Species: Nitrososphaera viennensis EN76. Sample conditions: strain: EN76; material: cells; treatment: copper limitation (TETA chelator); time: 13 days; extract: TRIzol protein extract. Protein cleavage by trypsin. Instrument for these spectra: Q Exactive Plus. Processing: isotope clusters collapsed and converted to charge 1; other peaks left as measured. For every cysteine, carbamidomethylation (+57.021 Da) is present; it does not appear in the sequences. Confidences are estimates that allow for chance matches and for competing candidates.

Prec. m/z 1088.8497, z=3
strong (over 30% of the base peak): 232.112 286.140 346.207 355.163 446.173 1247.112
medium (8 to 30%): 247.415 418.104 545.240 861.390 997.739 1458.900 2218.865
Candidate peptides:
1. DAVCVVETNVDDTTGEVMGNLVDRLTDAGAK: about even, 60%
What each peak is: 286.140 is b3 | 346.207 is y4 | 446.173 is b4 | 545.240 is b5